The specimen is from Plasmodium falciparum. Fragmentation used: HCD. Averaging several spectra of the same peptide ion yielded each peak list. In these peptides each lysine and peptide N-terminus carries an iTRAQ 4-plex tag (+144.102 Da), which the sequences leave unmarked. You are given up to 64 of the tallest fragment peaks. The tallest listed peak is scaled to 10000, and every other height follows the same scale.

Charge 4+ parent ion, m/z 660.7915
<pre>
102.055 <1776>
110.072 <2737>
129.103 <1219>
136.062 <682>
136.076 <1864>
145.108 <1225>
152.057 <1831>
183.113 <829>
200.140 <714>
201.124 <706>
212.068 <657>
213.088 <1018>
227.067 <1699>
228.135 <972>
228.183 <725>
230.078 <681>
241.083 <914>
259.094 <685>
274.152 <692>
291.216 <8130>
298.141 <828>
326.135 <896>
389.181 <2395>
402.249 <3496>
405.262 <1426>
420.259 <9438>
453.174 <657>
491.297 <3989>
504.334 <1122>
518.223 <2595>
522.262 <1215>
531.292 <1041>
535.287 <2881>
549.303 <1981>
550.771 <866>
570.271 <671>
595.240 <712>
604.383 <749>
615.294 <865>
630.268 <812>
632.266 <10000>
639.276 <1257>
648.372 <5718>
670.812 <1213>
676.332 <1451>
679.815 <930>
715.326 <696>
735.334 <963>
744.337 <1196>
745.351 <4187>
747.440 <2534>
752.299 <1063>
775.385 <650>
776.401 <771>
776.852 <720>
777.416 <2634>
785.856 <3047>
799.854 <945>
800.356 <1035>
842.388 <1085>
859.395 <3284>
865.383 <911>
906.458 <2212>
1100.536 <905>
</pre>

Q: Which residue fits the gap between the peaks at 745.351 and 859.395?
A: Gap 114.044: asparagine (N), residue mass 114.043.

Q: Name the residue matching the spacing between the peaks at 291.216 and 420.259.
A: Delta = 129.043; match: glutamate (E) (residue mass 129.043).

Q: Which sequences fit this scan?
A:
- EDENLNLT(ph)EEEGHEELDEK (confidence 99%)

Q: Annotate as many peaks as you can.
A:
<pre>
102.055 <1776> immonium E
110.072 <2737> immonium H
129.103 <1219> unknown
136.062 <682> unknown
136.076 <1864> unknown
145.108 <1225> tag ion
152.057 <1831> unknown
183.113 <829> unknown
200.140 <714> int(NL-28)
201.124 <706> unknown
212.068 <657> unknown
213.088 <1018> unknown
227.067 <1699> unknown
228.135 <972> int(NL)
228.183 <725> unknown
230.078 <681> unknown
241.083 <914> int(EE-18)
259.094 <685> int(EE)
274.152 <692> b1
291.216 <8130> y1
298.141 <828> unknown
326.135 <896> unknown
389.181 <2395> b2
402.249 <3496> y2-18
405.262 <1426> unknown
420.259 <9438> y2
453.174 <657> int(EEGH)
491.297 <3989> unknown
504.334 <1122> unknown
518.223 <2595> b3
522.262 <1215> y7^2+
531.292 <1041> unknown
535.287 <2881> y3
549.303 <1981> unknown
550.771 <866> y8^2+
570.271 <671> unknown
595.240 <712> unknown
604.383 <749> unknown
615.294 <865> y9^2+
630.268 <812> unknown
632.266 <10000> b4
639.276 <1257> unknown
648.372 <5718> y4
670.812 <1213> y10-18^2+
676.332 <1451> unknown
679.815 <930> y10^2+
715.326 <696> unknown
735.334 <963> y11-18^2+
744.337 <1196> y11^2+
745.351 <4187> b5
747.440 <2534> unknown
752.299 <1063> unknown
775.385 <650> unknown
776.401 <771> unknown
776.852 <720> unknown
777.416 <2634> y5
785.856 <3047> y12-98^2+
799.854 <945> unknown
800.356 <1035> unknown
842.388 <1085> unknown
859.395 <3284> b6
865.383 <911> unknown
906.458 <2212> y6
1100.536 <905> y8
</pre>

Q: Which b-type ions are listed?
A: b1, b2, b3, b4, b5 and b6.

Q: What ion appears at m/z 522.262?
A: The peak at m/z 522.262 is the ion y7^2+, which here means the last 7 residues (HEELDEK), charge 2+.

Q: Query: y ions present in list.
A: y1, y2, y3, y4, y5, y6, y7, y8, y9, y10 and y11.